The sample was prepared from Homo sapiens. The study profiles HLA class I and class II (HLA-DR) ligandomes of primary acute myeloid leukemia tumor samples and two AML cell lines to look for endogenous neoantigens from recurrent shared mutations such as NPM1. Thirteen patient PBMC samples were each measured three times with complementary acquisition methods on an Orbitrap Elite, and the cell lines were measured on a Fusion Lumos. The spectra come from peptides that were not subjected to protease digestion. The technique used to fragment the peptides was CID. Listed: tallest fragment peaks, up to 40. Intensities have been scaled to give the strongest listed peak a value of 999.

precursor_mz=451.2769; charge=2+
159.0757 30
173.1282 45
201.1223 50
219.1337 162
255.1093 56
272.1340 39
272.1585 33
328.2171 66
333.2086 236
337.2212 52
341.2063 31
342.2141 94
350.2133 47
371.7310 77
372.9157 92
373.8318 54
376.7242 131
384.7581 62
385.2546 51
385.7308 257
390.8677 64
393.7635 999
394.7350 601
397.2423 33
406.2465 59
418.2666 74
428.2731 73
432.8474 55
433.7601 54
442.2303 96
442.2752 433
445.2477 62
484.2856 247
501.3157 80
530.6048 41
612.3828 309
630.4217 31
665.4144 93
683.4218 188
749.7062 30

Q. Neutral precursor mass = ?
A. First m/z − 1.00728, then × 2: 900.539 Da.

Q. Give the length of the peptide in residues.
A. 8 residues in total.

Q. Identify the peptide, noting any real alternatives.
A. DRVIKASL, probability 99%

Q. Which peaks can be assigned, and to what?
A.
- y(7)++, 393.7635
- precursor-H2O++, 442.2752
- b(5), 612.3828
- b(7)++, 385.7308
- b(4), 484.2856
- b(6)-H2O++, 333.2086
- b(6), 683.4218
- y(2), 219.1337
- b(7)-H2O++, 376.7242
- b(6)++, 342.2141
- b(6)-H2O, 665.4144
- y(4), 418.2666
- y(7)-H2O++, 384.7581
- b(2)-NH3, 255.1093
- y(7)-NH3++, 385.2546
- y(2)-H2O, 201.1223
- b(2), 272.1340
- y(3)-H2O, 272.1585
- y(6), 630.4217
- int AS, 159.0757

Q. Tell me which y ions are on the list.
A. y2, y4, y6 and y7.

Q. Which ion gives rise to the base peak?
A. m/z 393.7635 is identified as y(7)++, representing the last 7 residues (RVIKASL), charge 2+.

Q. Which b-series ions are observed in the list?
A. b2, b4, b5, b6 and b7.

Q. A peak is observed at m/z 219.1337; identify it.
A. Peak m/z 219.1337 -> y(2): the last 2 residues (SL), charge 1+.